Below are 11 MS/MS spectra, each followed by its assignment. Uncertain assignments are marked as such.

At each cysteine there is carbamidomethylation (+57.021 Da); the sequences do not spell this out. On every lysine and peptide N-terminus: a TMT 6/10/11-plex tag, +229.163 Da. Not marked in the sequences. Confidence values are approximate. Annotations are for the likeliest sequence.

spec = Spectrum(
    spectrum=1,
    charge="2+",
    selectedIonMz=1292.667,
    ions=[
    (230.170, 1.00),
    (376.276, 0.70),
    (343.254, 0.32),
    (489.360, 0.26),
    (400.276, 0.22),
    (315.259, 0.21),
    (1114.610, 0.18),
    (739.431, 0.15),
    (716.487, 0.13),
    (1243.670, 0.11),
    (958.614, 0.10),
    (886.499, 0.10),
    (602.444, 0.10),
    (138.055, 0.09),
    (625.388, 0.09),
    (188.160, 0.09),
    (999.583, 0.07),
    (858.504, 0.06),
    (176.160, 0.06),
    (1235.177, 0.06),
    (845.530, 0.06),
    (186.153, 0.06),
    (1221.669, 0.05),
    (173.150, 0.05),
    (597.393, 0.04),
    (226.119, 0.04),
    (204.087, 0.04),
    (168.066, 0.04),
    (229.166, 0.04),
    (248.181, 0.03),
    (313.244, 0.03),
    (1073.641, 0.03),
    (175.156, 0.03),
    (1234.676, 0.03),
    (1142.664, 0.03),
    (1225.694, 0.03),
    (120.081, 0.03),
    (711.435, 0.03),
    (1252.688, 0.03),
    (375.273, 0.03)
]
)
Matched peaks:
cleaved tag: 230.170
y1: 376.276
b1: 343.254
y2: 489.360
b2: 400.276
a1: 315.259
b8: 1114.610
b5: 739.431
y4: 716.487
y6: 958.614
b6: 886.499
y3: 602.444
b4: 625.388
b7: 999.583
a6: 858.504
y5: 845.530
a4: 597.393
int PQ: 226.119
y7: 1073.641
y8-98: 1142.664
Imm-F: 120.081
a5: 711.435
Ranking:
#1 LGPQNFIDETS[Phospho]DIENLLK, probability 85%
#2 LGPQNFIDET[Phospho]SDIENLLK, probability 15%
Mods: phosphorylation on S11
Bonds covered: 14 of 17
Measured neutral mass: 2583.319 Da

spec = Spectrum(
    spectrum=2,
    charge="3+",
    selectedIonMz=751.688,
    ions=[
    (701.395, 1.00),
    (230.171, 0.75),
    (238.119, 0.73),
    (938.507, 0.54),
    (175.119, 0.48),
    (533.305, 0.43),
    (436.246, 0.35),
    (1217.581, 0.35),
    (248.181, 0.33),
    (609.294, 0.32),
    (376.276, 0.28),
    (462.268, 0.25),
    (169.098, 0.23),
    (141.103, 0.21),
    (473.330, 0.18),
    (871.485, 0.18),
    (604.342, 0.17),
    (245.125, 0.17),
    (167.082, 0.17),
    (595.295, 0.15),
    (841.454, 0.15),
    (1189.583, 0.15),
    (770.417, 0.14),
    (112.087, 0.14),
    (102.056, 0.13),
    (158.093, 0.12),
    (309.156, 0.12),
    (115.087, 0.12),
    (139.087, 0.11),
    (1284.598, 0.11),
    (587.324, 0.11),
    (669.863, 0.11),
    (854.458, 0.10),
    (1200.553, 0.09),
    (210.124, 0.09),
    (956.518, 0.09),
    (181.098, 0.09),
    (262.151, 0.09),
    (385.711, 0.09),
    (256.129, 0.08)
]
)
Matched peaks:
y7: 701.395
cleaved tag: 230.171
y10-98: 938.507
y1: 175.119
y5: 533.305
b5^2+: 436.246
b8: 1217.581
b8^2+: 609.294
y4: 462.268
int PA: 169.098
int PA-28: 141.103
b5: 871.485
y6: 604.342
y2-17: 245.125
y9-98: 841.454
a8: 1189.583
y8-98: 770.417
Imm-R-17: 112.087
Imm-E: 102.056
y1-17: 158.093
y13-98: 1284.598
b5-17: 854.458
b8-17: 1200.553
y2: 262.151
y8-98^2+: 385.711
Ranking:
#1 LREQDCGEPAS[Phospho]PAASISR, probability 99%
Mods: phosphorylation on S11
Bonds covered: 8 of 17
Measured neutral mass: 2252.042 Da

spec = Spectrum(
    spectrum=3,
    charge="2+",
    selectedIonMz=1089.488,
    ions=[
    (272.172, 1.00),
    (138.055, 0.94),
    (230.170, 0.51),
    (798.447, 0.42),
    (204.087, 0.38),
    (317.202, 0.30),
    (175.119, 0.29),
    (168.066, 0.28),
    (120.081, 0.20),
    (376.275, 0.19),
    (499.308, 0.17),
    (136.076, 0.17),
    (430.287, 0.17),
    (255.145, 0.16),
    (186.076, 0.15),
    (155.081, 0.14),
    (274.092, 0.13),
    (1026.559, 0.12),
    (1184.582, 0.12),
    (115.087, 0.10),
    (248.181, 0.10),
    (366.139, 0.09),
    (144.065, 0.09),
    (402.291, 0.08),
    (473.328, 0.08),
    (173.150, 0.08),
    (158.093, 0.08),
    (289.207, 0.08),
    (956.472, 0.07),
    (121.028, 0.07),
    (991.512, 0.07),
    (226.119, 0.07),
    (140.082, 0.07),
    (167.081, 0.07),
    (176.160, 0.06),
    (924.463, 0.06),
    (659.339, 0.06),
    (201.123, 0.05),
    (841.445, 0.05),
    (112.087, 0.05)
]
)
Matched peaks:
y2: 272.172
cleaved tag: 230.170
y8: 798.447
b1: 317.202
y1: 175.119
b3-98: 499.308
b2: 430.287
y2-17: 255.145
y10: 1026.559
a2: 402.291
y1-17: 158.093
a1: 289.207
b4-98: 659.339
Imm-R-17: 112.087
Ranking:
#1 SLS[Phospho]CLS[Phospho]DLDGGVALEPR, probability 99%
Mods: phosphorylation on S3 and phosphorylation on S6
Bonds covered: 6 of 16
Measured neutral mass: 2176.961 Da

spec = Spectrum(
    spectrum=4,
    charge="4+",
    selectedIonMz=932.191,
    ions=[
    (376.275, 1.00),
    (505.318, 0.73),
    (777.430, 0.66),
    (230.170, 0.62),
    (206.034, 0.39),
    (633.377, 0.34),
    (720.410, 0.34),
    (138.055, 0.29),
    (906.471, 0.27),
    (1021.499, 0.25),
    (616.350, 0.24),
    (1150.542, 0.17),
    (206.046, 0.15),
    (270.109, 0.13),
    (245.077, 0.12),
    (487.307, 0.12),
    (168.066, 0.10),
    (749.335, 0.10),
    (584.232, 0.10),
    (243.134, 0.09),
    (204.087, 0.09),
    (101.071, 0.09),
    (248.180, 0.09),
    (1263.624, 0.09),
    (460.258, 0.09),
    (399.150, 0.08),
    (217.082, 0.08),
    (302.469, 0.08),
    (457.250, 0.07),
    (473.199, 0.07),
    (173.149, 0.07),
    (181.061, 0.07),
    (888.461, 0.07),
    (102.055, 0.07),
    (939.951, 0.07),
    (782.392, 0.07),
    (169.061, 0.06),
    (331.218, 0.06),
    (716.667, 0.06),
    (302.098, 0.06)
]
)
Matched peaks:
y1: 376.275
y2: 505.318
y5: 777.430
cleaved tag: 230.170
y3: 633.377
y4: 720.410
y6: 906.471
y7: 1021.499
y3-17: 616.350
y8: 1150.542
int PGD: 270.109
int ED: 245.077
y2-18: 487.307
b4: 749.335
int PGDEGQ: 584.232
int LE: 243.134
Imm-Q: 101.071
y9: 1263.624
b2: 460.258
int EPGD: 399.150
int ED-28: 217.082
y6-18: 888.461
Imm-E: 102.055
b12^2+: 939.951
b9^2+: 782.392
b1: 331.218
b15^3+: 716.667
int DEG: 302.098
Ranking:
#1 TECEGKREDEGEPGDEGQLEDEGSQEK selected as M+1, probability 99%
Mods: only the fixed ones
Bonds covered: 15 of 26
Measured neutral mass: 3724.735 Da (M+1 peak)

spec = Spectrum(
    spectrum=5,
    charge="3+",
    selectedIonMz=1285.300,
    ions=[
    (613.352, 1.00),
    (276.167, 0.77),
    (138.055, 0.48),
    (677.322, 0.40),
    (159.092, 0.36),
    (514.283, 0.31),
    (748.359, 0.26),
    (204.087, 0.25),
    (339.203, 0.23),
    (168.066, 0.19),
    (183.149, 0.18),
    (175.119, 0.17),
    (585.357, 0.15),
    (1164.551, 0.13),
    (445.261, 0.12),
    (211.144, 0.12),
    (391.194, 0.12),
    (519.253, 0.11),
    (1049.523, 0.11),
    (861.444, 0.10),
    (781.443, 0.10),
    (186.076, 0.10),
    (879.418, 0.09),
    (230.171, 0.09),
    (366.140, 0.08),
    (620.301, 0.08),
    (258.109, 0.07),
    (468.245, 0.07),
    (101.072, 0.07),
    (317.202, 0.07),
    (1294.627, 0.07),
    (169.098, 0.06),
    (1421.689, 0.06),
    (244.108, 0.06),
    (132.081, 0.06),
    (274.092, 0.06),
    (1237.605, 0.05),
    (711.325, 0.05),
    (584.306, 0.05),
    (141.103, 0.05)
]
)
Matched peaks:
b4-98: 613.352
y2: 276.167
y6: 677.322
Imm-W: 159.092
b3-98: 514.283
y7: 748.359
int PLQ: 339.203
int PL-28: 183.149
y1: 175.119
y11: 1164.551
b2: 445.261
int PL: 211.144
y3: 391.194
y4: 519.253
y10: 1049.523
y8: 861.444
b6-98: 781.443
b6: 879.418
cleaved tag: 230.171
y5: 620.301
int QE: 258.109
int PLQE: 468.245
Imm-Q: 101.072
b1: 317.202
b11: 1294.627
int PA: 169.098
y14: 1421.689
int GW: 244.108
b10: 1237.605
b4: 711.325
int PA-28: 141.103
Ranking:
#1 SQS[Phospho]VPASTGLGWGSGLVAPLQEGSIDSTLAGTQDTR selected as M+1, probability 98%
Mods: phosphorylation on S3
Bonds covered: 17 of 35
Measured neutral mass: 3852.878 Da (M+1 peak)

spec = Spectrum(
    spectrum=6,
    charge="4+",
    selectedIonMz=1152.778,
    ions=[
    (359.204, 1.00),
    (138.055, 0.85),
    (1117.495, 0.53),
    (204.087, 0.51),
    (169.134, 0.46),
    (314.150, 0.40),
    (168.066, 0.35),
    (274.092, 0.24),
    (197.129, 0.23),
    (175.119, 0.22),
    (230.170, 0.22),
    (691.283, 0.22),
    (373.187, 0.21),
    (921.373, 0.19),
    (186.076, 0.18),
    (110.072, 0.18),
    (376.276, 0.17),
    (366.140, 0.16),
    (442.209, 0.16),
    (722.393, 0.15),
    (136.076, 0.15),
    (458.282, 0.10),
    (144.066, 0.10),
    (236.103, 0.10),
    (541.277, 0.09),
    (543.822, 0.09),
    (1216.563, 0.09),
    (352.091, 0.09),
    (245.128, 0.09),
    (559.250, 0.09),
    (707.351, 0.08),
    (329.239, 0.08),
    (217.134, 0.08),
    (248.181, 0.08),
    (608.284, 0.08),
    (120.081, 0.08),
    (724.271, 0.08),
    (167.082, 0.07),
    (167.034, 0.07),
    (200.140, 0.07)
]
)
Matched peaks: none
Ranking: no peptide assigned
Measured neutral mass: 4607.083 Da

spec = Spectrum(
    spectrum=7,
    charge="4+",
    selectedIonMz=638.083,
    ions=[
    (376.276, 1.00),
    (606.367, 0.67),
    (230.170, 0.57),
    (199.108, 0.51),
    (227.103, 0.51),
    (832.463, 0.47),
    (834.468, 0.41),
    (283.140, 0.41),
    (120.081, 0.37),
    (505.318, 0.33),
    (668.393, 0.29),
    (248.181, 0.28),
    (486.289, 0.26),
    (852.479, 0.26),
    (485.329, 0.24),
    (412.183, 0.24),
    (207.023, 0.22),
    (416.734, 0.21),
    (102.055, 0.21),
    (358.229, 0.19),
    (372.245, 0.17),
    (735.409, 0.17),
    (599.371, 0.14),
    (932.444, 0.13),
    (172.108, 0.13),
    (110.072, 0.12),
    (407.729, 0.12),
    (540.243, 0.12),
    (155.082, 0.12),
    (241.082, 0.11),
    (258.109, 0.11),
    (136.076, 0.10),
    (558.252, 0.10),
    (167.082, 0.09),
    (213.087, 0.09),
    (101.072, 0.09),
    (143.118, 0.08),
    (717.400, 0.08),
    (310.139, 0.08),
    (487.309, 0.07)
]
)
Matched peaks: none
Ranking: no peptide assigned
Measured neutral mass: 2548.303 Da

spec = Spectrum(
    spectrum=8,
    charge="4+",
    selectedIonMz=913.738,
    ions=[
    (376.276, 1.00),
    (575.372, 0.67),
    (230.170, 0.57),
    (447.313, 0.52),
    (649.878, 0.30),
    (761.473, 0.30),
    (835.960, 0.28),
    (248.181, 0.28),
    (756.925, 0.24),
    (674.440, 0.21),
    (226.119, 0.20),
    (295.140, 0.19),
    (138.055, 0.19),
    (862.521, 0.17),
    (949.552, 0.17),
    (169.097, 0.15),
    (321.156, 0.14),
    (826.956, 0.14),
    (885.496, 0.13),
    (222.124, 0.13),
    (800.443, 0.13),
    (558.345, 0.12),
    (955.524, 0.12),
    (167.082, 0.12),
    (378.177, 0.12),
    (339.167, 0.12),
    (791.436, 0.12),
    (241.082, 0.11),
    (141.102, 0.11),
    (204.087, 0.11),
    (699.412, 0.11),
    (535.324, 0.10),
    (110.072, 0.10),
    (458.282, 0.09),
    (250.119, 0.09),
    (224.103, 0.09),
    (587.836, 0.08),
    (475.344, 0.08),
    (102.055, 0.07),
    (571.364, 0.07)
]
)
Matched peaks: none
Ranking: none found
Measured neutral mass: 3650.923 Da

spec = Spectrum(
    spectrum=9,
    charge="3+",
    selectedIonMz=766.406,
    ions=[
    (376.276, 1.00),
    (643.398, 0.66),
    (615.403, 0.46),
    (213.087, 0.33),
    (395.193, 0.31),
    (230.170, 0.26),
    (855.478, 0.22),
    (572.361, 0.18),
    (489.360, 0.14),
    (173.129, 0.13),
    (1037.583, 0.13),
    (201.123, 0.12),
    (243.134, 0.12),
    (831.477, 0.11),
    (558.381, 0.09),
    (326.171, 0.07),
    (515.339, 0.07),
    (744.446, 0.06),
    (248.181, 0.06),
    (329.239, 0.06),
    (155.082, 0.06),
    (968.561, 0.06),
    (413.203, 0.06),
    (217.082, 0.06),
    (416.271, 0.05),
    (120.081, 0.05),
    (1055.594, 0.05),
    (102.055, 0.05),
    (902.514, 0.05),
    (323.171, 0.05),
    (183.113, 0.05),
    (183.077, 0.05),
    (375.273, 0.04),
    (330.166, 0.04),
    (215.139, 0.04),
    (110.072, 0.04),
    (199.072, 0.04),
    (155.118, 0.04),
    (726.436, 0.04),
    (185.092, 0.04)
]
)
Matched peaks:
y1: 376.276
b5: 643.398
y4-98: 615.403
int PD: 213.087
cleaved tag: 230.170
b7: 855.478
b4: 572.361
y2: 489.360
int LS-28: 173.129
b9-18: 1037.583
int LS: 201.123
int LE: 243.134
y6-98: 831.477
y3-98: 558.381
int PDL: 326.171
b3: 515.339
y5-98: 744.446
b1: 329.239
b8: 968.561
y5-17^2+: 413.203
int SE: 217.082
b2: 416.271
b9: 1055.594
Imm-E: 102.055
y7-98: 902.514
int LS-18: 183.113
int SLE: 330.166
int LE-28: 215.139
int SE-18: 199.072
int PD-28: 185.092
Ranking:
#1 VSVGAPDLSLEASEGS[Phospho]IK, probability 98%
Mods: phosphorylation on S16
Bonds covered: 10 of 17
Measured neutral mass: 2296.196 Da

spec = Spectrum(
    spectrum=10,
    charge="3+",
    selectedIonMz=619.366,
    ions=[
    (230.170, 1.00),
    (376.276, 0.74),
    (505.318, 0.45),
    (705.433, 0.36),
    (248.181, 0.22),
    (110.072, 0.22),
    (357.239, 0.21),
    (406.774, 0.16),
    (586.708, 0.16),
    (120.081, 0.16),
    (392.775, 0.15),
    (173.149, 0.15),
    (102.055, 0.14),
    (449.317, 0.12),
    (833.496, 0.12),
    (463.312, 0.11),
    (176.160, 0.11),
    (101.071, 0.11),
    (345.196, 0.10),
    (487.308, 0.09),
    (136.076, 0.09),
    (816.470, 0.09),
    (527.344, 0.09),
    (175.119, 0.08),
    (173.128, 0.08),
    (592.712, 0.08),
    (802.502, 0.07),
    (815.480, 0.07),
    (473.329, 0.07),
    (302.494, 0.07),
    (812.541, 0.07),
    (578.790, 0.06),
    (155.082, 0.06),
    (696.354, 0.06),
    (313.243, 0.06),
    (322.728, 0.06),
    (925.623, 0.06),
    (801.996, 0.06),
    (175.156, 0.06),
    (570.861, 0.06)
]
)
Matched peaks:
cleaved tag: 230.170
y1: 376.276
y2: 505.318
y4: 705.433
b3-98^2+: 357.239
b4-98^2+: 406.774
precursor-98^3+: 586.708
Imm-E: 102.055
y5: 833.496
b5-98^2+: 463.312
Imm-Q: 101.071
y2-18: 487.308
y5-17: 816.470
b6-98^2+: 527.344
y5-18: 815.480
b4-98: 812.541
b2^2+: 322.728
b5-98: 925.623
b7-98^2+: 570.861
Ranking:
#1 KGS[Phospho]VLQSIEK, probability 99%
Mods: phosphorylation on S3
Bonds covered: 5 of 9
Measured neutral mass: 1855.076 Da

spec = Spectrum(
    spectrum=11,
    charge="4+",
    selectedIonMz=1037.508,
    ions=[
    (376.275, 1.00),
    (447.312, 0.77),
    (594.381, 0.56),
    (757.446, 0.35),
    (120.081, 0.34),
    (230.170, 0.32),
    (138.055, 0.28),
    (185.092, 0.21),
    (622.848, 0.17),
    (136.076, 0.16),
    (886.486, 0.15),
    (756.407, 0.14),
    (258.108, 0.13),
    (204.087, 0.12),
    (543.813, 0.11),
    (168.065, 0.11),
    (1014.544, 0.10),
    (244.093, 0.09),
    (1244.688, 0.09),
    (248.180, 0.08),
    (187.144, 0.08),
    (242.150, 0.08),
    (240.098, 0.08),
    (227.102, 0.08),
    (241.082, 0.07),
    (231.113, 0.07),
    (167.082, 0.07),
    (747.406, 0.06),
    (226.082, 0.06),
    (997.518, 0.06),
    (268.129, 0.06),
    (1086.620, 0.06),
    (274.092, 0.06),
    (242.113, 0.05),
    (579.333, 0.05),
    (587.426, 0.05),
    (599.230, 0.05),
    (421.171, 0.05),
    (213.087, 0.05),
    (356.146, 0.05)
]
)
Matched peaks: none
Ranking: unassigned
Measured neutral mass: 4146.003 Da

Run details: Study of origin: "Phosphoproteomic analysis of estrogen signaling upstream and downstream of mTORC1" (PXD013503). The origin of the sample is Homo sapiens. Cells digested with trypsin, TMT-labelled, phosphopeptide-enriched and fractionated; LC-MS/MS on a Q Exactive. Spectra were acquired on Q Exactive.